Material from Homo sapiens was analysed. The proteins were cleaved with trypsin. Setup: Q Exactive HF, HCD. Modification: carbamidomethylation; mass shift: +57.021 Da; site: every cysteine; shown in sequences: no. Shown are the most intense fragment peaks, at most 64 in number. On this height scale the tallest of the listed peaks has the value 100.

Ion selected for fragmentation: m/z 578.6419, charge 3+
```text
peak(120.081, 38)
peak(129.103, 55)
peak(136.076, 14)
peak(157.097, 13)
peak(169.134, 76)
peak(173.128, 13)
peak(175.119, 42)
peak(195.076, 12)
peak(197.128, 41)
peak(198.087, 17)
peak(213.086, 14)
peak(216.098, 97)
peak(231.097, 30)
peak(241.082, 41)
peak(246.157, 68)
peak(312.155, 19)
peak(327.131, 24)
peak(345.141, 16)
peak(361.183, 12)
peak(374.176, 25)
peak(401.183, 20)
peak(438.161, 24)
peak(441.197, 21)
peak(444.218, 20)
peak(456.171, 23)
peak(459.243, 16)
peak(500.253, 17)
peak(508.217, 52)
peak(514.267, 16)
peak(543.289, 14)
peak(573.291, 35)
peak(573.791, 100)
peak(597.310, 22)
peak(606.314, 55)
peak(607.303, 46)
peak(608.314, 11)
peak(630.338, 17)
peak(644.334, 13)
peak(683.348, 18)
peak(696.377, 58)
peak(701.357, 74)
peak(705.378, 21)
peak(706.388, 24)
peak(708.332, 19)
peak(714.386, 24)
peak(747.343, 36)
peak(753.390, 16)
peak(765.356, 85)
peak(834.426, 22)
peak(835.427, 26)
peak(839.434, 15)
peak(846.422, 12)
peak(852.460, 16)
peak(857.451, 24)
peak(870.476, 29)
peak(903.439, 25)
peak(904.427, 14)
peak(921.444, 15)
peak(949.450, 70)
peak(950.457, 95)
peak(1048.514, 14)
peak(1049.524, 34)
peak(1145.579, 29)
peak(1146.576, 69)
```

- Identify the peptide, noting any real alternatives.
  VPTMALTVGVGTVM[Oxidation]DAR 90%

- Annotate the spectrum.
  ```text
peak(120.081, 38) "?"
peak(129.103, 55) "?"
peak(136.076, 14) "?"
peak(157.097, 13) "?"
peak(169.134, 76) "a_2"
peak(173.128, 13) "?"
peak(175.119, 42) "y_1"
peak(195.076, 12) "?"
peak(197.128, 41) "b_2"
peak(198.087, 17) "?"
peak(213.086, 14) "?"
peak(216.098, 97) "?"
peak(231.097, 30) "?"
peak(241.082, 41) "?"
peak(246.157, 68) "y_2"
peak(312.155, 19) "?"
peak(327.131, 24) "?"
peak(345.141, 16) "?"
peak(361.183, 12) "y_3"
peak(374.176, 25) "y_7-H2O 2+"
peak(401.183, 20) "internal PTMA"
peak(438.161, 24) "?"
peak(441.197, 21) "?"
peak(444.218, 20) "y_4-CH4SO"
peak(456.171, 23) "?"
peak(459.243, 16) "?"
peak(500.253, 17) "b_5"
peak(508.217, 52) "y_4"
peak(514.267, 16) "internal PTMAL"
peak(543.289, 14) "y_5-CH4SO"
peak(573.291, 35) "?"
peak(573.791, 100) "?"
peak(597.310, 22) "?"
peak(606.314, 55) "?"
peak(607.303, 46) "?"
peak(608.314, 11) "?"
peak(630.338, 17) "?"
peak(644.334, 13) "y_13-H2O 2+"
peak(683.348, 18) "?"
peak(696.377, 58) "b_7-H2O"
peak(701.357, 74) "y_7-CH4SO"
peak(705.378, 21) "?"
peak(706.388, 24) "?"
peak(708.332, 19) "y_6"
peak(714.386, 24) "b_7"
peak(747.343, 36) "y_7-H2O"
peak(753.390, 16) "?"
peak(765.356, 85) "y_7"
peak(834.426, 22) "?"
peak(835.427, 26) "?"
peak(839.434, 15) "?"
peak(846.422, 12) "y_8-H2O"
peak(852.460, 16) "b_9-H2O"
peak(857.451, 24) "y_9-CH4SO"
peak(870.476, 29) "b_9"
peak(903.439, 25) "y_9-H2O"
peak(904.427, 14) "y_9-NH3"
peak(921.444, 15) "y_9"
peak(949.450, 70) "?"
peak(950.457, 95) "?"
peak(1048.514, 14) "?"
peak(1049.524, 34) "?"
peak(1145.579, 29) "?"
peak(1146.576, 69) "?"
```

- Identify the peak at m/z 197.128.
  For m/z 197.128, the assignment is b_2: the first 2 residues (VP), charge 1+.